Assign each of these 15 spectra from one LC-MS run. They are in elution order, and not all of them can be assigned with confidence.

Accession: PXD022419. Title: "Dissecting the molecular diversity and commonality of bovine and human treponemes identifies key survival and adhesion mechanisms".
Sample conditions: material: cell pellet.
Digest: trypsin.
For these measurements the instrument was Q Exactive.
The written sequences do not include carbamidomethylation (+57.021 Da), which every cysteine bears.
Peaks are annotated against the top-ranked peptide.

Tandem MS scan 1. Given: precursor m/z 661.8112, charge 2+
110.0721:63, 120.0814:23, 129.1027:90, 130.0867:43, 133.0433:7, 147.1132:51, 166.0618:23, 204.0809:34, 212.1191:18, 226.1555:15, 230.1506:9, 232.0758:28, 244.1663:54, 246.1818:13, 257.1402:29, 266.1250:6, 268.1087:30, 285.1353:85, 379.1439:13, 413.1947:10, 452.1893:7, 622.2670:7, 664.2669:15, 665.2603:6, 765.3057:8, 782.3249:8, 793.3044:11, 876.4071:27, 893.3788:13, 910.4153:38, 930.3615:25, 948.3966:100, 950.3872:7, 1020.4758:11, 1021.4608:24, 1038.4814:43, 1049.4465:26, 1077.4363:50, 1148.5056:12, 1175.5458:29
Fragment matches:
m/z 147.1132: y1 +K
m/z 246.1818: y2 +V
m/z 1038.4814: y9
m/z 1175.5458: y10 +H
m/z 285.1353: b2 +FH
m/z 413.1947: b3 +Q
m/z 948.3966: b8
m/z 1077.4363: b9 +E
m/z 129.1027: y1-18
m/z 130.0867: y1-17
m/z 1020.4758: y9-18
m/z 1021.4608: y9-17
m/z 257.1402: a2
m/z 1049.4465: a9
m/z 266.1250: internal HQ
m/z 110.0721: immonium H
m/z 120.0814: immonium F
Best hit: FHQNVNADEVK plus a sodium ion in place of a proton (+21.982 Da), site not determined
Est. probability: 0.90
Runners-up: none close

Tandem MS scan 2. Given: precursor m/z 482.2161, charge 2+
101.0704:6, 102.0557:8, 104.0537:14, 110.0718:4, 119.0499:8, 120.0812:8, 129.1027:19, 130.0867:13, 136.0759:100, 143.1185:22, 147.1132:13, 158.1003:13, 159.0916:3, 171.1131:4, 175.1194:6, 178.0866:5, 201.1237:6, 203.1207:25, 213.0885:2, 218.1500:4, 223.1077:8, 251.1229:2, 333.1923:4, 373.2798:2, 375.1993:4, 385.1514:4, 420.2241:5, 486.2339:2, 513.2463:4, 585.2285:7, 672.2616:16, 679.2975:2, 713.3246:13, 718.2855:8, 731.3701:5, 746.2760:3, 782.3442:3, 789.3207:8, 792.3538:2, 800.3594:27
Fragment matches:
m/z 147.1132: y1 +K
m/z 218.1500: y2 +A
m/z 420.2241: y4 +AM
m/z 713.3246: y7 +AE(+21.98)A
m/z 800.3594: y8 +S
m/z 746.2760: b7
m/z 129.1027: y1-18
m/z 130.0867: y1-17
m/z 201.1237: y2-17
m/z 782.3442: y8-18
m/z 223.1077: a2
m/z 718.2855: a7
m/z 104.0537: immonium M
m/z 136.0759: immonium Y
Best hit: YSAEAAMAK and a sodium ion in place of a proton (+21.982 Da), position not fixed by the fragments
Est. probability: 0.90
Runners-up: none close

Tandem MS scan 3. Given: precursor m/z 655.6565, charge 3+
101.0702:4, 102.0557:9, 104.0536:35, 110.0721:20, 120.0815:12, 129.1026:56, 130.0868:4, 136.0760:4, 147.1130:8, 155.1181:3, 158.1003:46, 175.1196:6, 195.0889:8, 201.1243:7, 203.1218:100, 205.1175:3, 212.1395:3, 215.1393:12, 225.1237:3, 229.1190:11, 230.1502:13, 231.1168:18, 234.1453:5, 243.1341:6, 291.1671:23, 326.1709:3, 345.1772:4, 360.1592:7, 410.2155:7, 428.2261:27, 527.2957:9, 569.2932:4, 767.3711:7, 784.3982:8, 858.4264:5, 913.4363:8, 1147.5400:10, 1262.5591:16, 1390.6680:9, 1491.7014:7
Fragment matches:
m/z 147.1130: y1 +K
m/z 234.1453: y2 +S
m/z 291.1671: y3 +G
m/z 428.2261: y4 +H
m/z 527.2957: y5 +V
m/z 784.3982: y7 +QE
m/z 913.4363: y8 +E
m/z 1147.5400: y10 +SF
m/z 1262.5591: y11 +D
m/z 1390.6680: y12 +K
m/z 1491.7014: y13 +T
m/z 231.1168: b2 +MV
m/z 360.1592: b3 +E
m/z 129.1026: y1-18
m/z 130.0868: y1-17
m/z 410.2155: y4-18
m/z 767.3711: y7-17
m/z 203.1218: a2
m/z 195.0889: internal HG
m/z 201.1243: internal VE-28
m/z 212.1395: internal TK-18
m/z 215.1393: internal LT
m/z 225.1237: internal EL-18
m/z 229.1190: internal VE
m/z 230.1502: internal TK
m/z 243.1341: internal EL
m/z 345.1772: internal TKD
m/z 101.0702: immonium Q
m/z 102.0557: immonium E
m/z 104.0536: immonium M
m/z 110.0721: immonium H
m/z 120.0815: immonium F
Best hit: MVELTKDSFEQEVHGSK via the M+1 peak
Est. probability: 0.99
Runners-up: none close
Mods: none
Formula: C84H134N22O30S
Intensity explained: 87%
Bond coverage: 13 of 16
Residues the ladder does not order: M1-V2, S8-F9, Q11-E12

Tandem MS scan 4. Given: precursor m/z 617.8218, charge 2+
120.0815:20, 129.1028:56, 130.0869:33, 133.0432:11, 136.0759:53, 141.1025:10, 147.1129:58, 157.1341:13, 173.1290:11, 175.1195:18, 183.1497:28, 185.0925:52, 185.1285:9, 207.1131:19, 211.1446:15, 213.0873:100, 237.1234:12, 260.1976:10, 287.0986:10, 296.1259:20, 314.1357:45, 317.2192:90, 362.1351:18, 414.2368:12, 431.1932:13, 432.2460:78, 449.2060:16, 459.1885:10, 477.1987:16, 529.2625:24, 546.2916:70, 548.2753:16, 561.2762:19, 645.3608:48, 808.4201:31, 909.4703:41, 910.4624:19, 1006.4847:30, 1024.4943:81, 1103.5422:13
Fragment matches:
m/z 147.1129: y1 +K
m/z 260.1976: y2 +I
m/z 317.2192: y3 +G
m/z 432.2460: y4 +N(+0.98)
m/z 546.2916: y5 +N
m/z 645.3608: y6 +V
m/z 808.4201: y7 +Y
m/z 909.4703: y8 +T
m/z 1024.4943: y9 +D
m/z 561.2762: y10(2+) +P
m/z 211.1446: b2 +LP
m/z 129.1028: y1-18
m/z 130.0869: y1-17
m/z 414.2368: y4-18
m/z 529.2625: y5-17
m/z 1006.4847: y9-18
m/z 1103.5422: y10-18
m/z 183.1497: a2
m/z 185.0925: internal PD-28
m/z 213.0873: internal PD
m/z 287.0986: internal NN(+0.98)G
m/z 296.1259: internal PDT-18
m/z 314.1357: internal PDT
m/z 477.1987: internal PDTY
m/z 136.0759: immonium Y
Best hit: LPDTYVNN(+0.98)GIK
Est. probability: 0.98
Runners-up: none close
Mods: deamidation on N8
Formula: C55H87N13O19
Intensity explained: 83%
Bond coverage: 10 of 10
Residues the ladder does not order: none

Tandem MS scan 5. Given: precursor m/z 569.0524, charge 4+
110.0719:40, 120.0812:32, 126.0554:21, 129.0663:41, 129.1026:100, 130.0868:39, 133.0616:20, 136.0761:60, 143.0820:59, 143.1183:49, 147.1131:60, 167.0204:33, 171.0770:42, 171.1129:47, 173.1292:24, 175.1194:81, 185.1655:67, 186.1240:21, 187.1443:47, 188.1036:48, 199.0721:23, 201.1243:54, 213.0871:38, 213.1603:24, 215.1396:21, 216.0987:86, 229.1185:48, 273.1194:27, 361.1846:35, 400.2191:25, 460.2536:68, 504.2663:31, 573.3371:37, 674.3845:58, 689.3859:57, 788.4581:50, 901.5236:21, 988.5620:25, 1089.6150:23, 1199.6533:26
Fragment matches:
m/z 175.1194: y1 +R
m/z 361.1846: y3 +AD
m/z 460.2536: y4 +V
m/z 573.3371: y5 +L
m/z 674.3845: y6 +T
m/z 273.1194: y2-17
m/z 110.0719: immonium H
m/z 136.0761: immonium Y
Best hit: TKTGHYIVTPDN(+0.98)GTLTLVADR
Est. probability: 0.90
Runners-up: none close
Mods: deamidation on N12
Formula: C99H161N27O34
Intensity explained: 24%
Bond coverage: 5 of 20
Residues the ladder does not order: T1-L15, A19-D20

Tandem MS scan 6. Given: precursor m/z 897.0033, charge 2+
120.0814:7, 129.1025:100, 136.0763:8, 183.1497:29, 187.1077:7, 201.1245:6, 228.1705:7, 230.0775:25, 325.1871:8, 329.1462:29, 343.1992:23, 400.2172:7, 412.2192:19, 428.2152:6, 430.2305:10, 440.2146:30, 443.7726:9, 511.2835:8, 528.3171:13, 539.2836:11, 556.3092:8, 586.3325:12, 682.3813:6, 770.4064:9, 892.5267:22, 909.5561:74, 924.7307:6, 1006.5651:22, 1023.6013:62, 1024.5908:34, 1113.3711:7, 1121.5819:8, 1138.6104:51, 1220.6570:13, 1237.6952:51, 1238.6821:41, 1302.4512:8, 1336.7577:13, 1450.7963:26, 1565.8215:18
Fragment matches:
m/z 430.2305: y4
m/z 586.3325: y5 +R
m/z 909.5561: y8 +PIL
m/z 1023.6013: y9 +N
m/z 1138.6104: y10 +D
m/z 1237.6952: y11 +V
m/z 1336.7577: y12 +V
m/z 1450.7963: y13 +N
m/z 1565.8215: y14 +D
m/z 228.1705: b2 +KV
m/z 343.1992: b3 +D
m/z 556.3092: b5 +NV
m/z 770.4064: b7 +VD
m/z 682.3813: b12(2+)
m/z 412.2192: y4-18
m/z 892.5267: y8-17
m/z 1006.5651: y9-17
m/z 1121.5819: y10-17
m/z 1220.6570: y11-17
m/z 325.1871: b3-18
m/z 440.2146: b4-17
m/z 539.2836: b5-17
m/z 528.3171: a5
m/z 201.1245: internal SL
m/z 230.0775: internal DN
m/z 329.1462: internal VDN
m/z 428.2152: internal VDNV
Best hit: KVDNVVDNPILRPSLN
Est. probability: 0.99
Runners-up: none close
Mods: none
Formula: C78H133N23O25
Intensity explained: 68%
Bond coverage: 9 of 15
Residues the ladder does not order: K1-V2, P9-L11, P13-N16

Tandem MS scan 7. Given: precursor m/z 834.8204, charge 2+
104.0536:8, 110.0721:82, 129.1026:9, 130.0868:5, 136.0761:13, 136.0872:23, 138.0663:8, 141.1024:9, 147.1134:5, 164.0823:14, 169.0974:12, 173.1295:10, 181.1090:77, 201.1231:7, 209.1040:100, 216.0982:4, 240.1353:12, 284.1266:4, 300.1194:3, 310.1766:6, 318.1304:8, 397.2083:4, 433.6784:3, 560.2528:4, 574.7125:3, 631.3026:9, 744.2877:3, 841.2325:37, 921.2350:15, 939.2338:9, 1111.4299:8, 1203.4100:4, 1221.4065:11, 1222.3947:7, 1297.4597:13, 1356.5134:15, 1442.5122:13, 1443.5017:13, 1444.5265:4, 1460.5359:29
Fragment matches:
m/z 1221.4065: y12
m/z 1460.5359: y15 +PAA
m/z 209.1040: b2 +HA
m/z 433.6784: b9(2+)
m/z 1111.4299: b12 +MGG
m/z 1356.5134: b15 +MGG
m/z 744.2877: b16(2+) +M
m/z 1442.5122: y15-18
m/z 181.1090: a2
m/z 141.1024: internal AP-28
m/z 169.0974: internal AP
m/z 240.1353: internal APA
m/z 104.0536: immonium M
m/z 110.0721: immonium H
m/z 136.0761: immonium Y
Best hit: HAPAAPAPDMGGMGGMY plus a calcium ion in place of two protons (+37.947 Da), site not determined
Est. probability: 0.40
Runners-up: none close

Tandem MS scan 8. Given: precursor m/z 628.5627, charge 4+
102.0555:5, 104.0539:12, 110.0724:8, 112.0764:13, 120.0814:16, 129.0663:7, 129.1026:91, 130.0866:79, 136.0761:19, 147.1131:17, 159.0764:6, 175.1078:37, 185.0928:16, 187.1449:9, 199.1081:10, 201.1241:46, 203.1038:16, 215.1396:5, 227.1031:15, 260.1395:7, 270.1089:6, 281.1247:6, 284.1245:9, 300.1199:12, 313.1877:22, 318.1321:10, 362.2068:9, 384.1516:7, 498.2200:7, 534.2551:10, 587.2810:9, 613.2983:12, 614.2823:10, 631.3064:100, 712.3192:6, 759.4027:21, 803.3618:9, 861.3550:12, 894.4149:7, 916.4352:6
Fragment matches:
m/z 147.1131: y1 +K
m/z 362.2068: y3 +NT
m/z 534.2551: y5 +GD
m/z 631.3064: y6 +P
m/z 759.4027: y7 +K
m/z 203.1038: b2 +TT
m/z 712.3192: b7
m/z 129.1026: y1-18
m/z 130.0866: y1-17
m/z 613.2983: y6-18
m/z 614.2823: y6-17
m/z 185.0928: b2-18
m/z 894.4149: b9-18
m/z 175.1078: a2
m/z 159.0764: internal TG
m/z 187.1449: internal IT-28
m/z 199.1081: internal PE-28
m/z 201.1241: internal TV
m/z 215.1396: internal IT
m/z 227.1031: internal PE
m/z 270.1089: internal PGD
m/z 284.1245: internal PEG
m/z 384.1516: internal PGDN
m/z 498.2200: internal PEGVD
m/z 102.0555: immonium E
m/z 104.0539: immonium M
Best hit: TTDITGTVTLPEGVDMVKPGDNTK with a sodium ion in place of a proton (+21.982 Da); the site is not settled
Est. probability: 0.40
Runners-up: none close

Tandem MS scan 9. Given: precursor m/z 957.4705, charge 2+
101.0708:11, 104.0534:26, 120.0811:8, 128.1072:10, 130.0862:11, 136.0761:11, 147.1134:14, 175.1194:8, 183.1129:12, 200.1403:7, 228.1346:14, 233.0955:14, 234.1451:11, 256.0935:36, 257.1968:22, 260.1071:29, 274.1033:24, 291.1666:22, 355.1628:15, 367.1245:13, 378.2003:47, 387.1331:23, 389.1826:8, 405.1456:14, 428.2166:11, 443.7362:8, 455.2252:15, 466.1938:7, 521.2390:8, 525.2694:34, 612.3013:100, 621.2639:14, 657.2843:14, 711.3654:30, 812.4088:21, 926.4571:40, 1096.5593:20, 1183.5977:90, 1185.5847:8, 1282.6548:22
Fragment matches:
m/z 147.1134: y1 +K
m/z 234.1451: y2 +S
m/z 291.1666: y3 +G
m/z 378.2003: y4 +S
m/z 525.2694: y5 +F
m/z 612.3013: y6 +S
m/z 711.3654: y7 +V
m/z 812.4088: y8 +T
m/z 926.4571: y9 +N
m/z 1096.5593: y11 +GL
m/z 1183.5977: y12 +S
m/z 1282.6548: y13 +V
m/z 130.0862: y1-17
m/z 455.2252: y9-17(2+)
m/z 355.1628: b4-18
m/z 200.1403: internal QV-28
m/z 228.1346: internal QV
m/z 233.0955: internal TM
m/z 256.0935: internal N(+0.98)GT-18
m/z 260.1071: internal MQ
m/z 274.1033: internal N(+0.98)GT
m/z 405.1456: internal N(+0.98)GTM
m/z 101.0708: immonium Q
m/z 104.0534: immonium M
m/z 120.0811: immonium F
Best hit: VN(+0.98)GTMQVSGLNTVSFSGSK
Est. probability: 0.95
Runners-up: none close
Mods: deamidation on N2
Formula: C80H132N22O30S
Intensity explained: 79%
Bond coverage: 12 of 18
Residues the ladder does not order: V1-Q6, G9-L10

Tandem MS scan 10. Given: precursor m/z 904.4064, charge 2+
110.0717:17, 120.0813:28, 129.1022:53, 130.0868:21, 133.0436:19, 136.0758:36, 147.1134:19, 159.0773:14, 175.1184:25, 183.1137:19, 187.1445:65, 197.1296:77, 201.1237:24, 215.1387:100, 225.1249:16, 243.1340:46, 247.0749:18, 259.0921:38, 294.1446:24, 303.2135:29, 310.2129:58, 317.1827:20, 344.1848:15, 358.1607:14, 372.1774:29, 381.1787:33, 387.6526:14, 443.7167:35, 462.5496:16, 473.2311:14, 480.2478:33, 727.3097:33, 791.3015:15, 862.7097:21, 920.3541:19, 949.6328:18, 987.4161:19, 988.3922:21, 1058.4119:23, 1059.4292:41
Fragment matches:
m/z 147.1134: y1 +K
m/z 294.1446: y2 +M(+15.99)
m/z 381.1787: y3 +S
m/z 791.3015: y6 +SCY
m/z 920.3541: y7 +E
m/z 215.1387: b2 +LT
m/z 129.1022: y1-18
m/z 130.0868: y1-17
m/z 317.1827: y3-64
m/z 480.2478: y4-64
m/z 727.3097: y6-64
m/z 197.1296: b2-18
m/z 310.2129: b3-18
m/z 187.1445: a2
m/z 358.1607: internal EEV
m/z 372.1774: internal LEE
m/z 133.0436: immonium C(cam)
m/z 136.0758: immonium Y
Best hit: LTLEEVAMESCYSM(+15.99)K via the M+1 peak
Est. probability: 0.85
Runners-up: none close
Mods: oxidation on M14
Formula: C75H123N17O28S3
Intensity explained: 57%
Bond coverage: 6 of 14
Residues the ladder does not order: L1-T2, L3-M8, S10-Y12

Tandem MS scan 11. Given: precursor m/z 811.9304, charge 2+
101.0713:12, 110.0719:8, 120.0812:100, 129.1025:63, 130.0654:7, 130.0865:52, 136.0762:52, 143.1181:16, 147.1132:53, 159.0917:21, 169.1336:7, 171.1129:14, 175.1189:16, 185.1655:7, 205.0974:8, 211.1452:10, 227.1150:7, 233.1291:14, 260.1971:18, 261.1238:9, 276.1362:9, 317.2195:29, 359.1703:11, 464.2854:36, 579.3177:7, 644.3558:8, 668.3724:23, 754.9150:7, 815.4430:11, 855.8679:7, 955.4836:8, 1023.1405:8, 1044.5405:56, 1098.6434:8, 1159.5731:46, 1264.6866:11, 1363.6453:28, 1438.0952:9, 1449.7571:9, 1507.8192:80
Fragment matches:
m/z 147.1132: y1 +K
m/z 260.1971: y2 +L
m/z 317.2195: y3 +G
m/z 464.2854: y4 +F
m/z 579.3177: y5 +D
m/z 955.4836: y8 +FQT
m/z 1264.6866: y11 +PLV
m/z 1507.8192: y13 +SR
m/z 359.1703: b3 +N(+0.98)SR
m/z 668.3724: b6 +PLV
m/z 815.4430: b7 +F
m/z 1044.5405: b9 +QT
m/z 1159.5731: b10 +D
m/z 1363.6453: b12 +FG
m/z 129.1025: y1-18
m/z 130.0865: y1-17
m/z 143.1181: internal GL-28
m/z 171.1129: internal GL
m/z 205.0974: internal FG
m/z 211.1452: internal PL
m/z 276.1362: internal FQ
m/z 101.0713: immonium Q
m/z 120.0812: immonium F
Best hit: N(+0.98)SRPLVFQTDFGLK
Est. probability: 0.95
Runners-up: none close
Mods: deamidation on N1
Formula: C74H115N19O22
Intensity explained: 77%
Bond coverage: 9 of 13
Residues the ladder does not order: S2-R3, P4-V6, Q8-T9

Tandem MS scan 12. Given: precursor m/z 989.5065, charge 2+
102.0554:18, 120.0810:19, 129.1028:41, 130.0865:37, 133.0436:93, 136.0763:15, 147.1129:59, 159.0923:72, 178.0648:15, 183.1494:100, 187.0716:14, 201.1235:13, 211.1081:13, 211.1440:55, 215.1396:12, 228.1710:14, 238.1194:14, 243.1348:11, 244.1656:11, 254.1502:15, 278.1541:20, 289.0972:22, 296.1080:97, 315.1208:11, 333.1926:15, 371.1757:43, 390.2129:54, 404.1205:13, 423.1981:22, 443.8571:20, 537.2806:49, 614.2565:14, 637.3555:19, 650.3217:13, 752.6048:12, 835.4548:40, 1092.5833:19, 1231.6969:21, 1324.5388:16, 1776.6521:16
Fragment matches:
m/z 147.1129: y1 +K
m/z 333.1926: y2 +W
m/z 390.2129: y3 +G
m/z 537.2806: y4 +F
m/z 835.4548: y7 +AQV
m/z 1092.5833: y10 +TGV
m/z 129.1028: y1-18
m/z 130.0865: y1-17
m/z 254.1502: b3-18
m/z 244.1656: a3
m/z 371.1757: internal PLC
m/z 404.1205: internal CQD
m/z 614.2565: internal PLCQD
m/z 120.0810: immonium F
m/z 133.0436: immonium C(cam)
m/z 159.0923: immonium W
Best hit: GTLPLCQDTGVAQVFGWK via the M+1 peak
Est. probability: 0.90
Runners-up: none close
Mods: only the fixed ones
Formula: C89H137N23O26S
Intensity explained: 50%
Bond coverage: 6 of 17
Residues the ladder does not order: G1-D8, T9-V11, A12-V14

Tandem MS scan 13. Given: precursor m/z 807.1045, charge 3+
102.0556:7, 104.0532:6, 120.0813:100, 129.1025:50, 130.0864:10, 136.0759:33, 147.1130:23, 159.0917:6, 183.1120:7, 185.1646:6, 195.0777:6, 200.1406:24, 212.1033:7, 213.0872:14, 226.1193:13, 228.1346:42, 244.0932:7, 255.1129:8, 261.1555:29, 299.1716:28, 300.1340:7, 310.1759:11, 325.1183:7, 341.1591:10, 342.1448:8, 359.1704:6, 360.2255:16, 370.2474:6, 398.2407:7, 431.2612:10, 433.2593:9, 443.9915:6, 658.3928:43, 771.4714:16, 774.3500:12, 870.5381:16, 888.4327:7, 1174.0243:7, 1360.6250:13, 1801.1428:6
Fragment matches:
m/z 147.1130: y1 +K
m/z 261.1555: y2 +N
m/z 360.2255: y3 +V
m/z 431.2612: y4 +A
m/z 658.3928: y7 +GGL
m/z 771.4714: y8 +I
m/z 870.5381: y9 +V
m/z 228.1346: b2 +NL
m/z 129.1025: y1-18
m/z 130.0864: y1-17
m/z 200.1406: a2
m/z 244.0932: internal NE
m/z 299.1716: internal GGLA
m/z 398.2407: internal LAVN
m/z 102.0556: immonium E
m/z 120.0813: immonium F
Best hit: NLNETLSLFGSEGSVVIGGLAVNK via the M+1 peak
Est. probability: 0.85
Runners-up: NLNETLSLFGTDGSVVIGGLAVNK via the M+1 peak (0.05)
Mods: none
Formula: C106H176N28O36
Intensity explained: 66%
Bond coverage: 8 of 23
Residues the ladder does not order: N1-L2, N3-V15, G18-L20

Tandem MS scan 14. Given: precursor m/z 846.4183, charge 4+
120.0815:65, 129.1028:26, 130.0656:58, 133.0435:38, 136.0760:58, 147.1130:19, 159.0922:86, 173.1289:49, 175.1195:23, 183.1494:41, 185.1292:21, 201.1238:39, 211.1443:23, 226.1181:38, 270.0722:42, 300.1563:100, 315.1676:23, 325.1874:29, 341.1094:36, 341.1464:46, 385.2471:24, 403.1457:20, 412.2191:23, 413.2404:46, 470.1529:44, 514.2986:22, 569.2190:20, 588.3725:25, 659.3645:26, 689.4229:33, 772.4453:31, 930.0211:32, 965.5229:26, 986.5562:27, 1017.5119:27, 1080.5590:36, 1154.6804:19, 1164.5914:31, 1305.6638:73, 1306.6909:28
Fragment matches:
m/z 147.1130: y1 +K
m/z 588.3725: y6
m/z 689.4229: y7 +T
m/z 965.5229: y9 +FE
m/z 1080.5590: y10 +D
m/z 1305.6638: y12 +PQ
m/z 185.1292: b2 +IA
m/z 300.1563: b3 +D
m/z 413.2404: b4 +L
m/z 129.1028: y1-18
m/z 385.2471: a4
m/z 315.1676: internal LNS
m/z 325.1874: internal PLN
m/z 341.1464: internal PQD
m/z 403.1457: internal DEGT
m/z 412.2191: internal PLNS
m/z 120.0815: immonium F
m/z 133.0435: immonium C(cam)
m/z 136.0760: immonium Y
m/z 159.0922: immonium W
Best hit: IADLIDEGTWCPLNSLYNPQDFETATGIVK via the M+2 peak
Est. probability: 0.85
Runners-up: none close
Mods: only the fixed ones
Formula: C151H230N36O50S
Intensity explained: 55%
Bond coverage: 9 of 29
Residues the ladder does not order: I1-A2, I5-N18, P19-Q20, F22-E23, A25-V29

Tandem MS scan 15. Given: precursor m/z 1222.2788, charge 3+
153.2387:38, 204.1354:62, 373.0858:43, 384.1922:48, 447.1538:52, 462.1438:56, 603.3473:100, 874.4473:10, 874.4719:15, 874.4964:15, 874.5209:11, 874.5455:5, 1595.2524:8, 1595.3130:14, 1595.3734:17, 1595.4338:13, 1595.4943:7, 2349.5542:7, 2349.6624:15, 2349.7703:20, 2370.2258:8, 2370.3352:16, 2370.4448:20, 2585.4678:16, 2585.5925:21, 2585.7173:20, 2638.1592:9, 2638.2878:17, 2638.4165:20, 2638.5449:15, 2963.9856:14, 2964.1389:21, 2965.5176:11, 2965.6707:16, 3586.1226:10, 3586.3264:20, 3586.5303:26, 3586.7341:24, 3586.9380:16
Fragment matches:
m/z 204.1354: y2 +GK
m/z 603.3473: y6
m/z 874.4964: y9 +ASI
Best hit: QLNN(+0.98)SIETQAASVAQSSSSVEEMVANIASIGQTLGK via the M+1 peak
Est. probability: 0.15
Runners-up: QLN(+0.98)NSIETQAASVAQSSSSVEEMVANIASIGQTLGK via the M+1 peak (0.15); QLNNSIETQAASVAQSSSSVEEMVAN(+0.98)IASIGQTLGK via the M+1 peak (0.15)